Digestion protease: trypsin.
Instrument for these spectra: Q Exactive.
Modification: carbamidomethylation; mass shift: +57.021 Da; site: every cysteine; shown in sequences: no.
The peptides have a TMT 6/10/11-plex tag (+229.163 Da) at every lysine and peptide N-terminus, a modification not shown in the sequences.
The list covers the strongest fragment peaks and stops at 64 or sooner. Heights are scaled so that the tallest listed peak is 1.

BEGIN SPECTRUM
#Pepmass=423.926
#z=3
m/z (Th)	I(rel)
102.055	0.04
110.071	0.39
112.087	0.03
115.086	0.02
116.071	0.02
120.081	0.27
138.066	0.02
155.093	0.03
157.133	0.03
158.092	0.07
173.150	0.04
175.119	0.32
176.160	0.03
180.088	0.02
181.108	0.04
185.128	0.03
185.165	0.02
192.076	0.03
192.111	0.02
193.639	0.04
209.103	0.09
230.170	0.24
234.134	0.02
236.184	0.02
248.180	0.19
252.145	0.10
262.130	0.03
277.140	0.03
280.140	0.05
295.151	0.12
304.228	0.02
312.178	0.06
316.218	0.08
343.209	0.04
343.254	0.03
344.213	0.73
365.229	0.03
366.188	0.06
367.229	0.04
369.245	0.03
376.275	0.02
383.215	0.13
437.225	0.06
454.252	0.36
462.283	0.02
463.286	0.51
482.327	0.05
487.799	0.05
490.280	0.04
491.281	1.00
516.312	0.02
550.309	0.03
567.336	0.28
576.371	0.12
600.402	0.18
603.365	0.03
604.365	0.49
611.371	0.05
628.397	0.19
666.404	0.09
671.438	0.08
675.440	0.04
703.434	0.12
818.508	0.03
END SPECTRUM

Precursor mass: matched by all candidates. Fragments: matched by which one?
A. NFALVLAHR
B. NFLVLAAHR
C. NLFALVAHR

(B)
b and y ions with a match: 6 for A, 11 for B and 7 for C.

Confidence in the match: very strong, 99%
Fragment ions: b2 at 491.281, b1 at 344.213, a2 at 463.286, b3 at 604.365, imm. H at 110.071, y4 at 454.252, y1 at 175.119, y5 at 567.336, imm. F at 120.081, tag ion at 230.170, y3 at 383.215, y2-NH3 at 295.151, a3 at 576.371, b4 at 703.434, internal-AH at 209.103, y6 at 666.404, a1 at 316.218, y1-NH3 at 158.092, y2 at 312.178, y3-NH3 at 366.188, y4-NH3 at 437.225, internal-AAH at 280.140, internal-AH-CO at 181.108, a4 at 675.440, y5-NH3 at 550.309, imm. R-NH3 at 112.087, internal-LA-CO at 157.133, internal-LA at 185.128, y3²⁺ at 192.111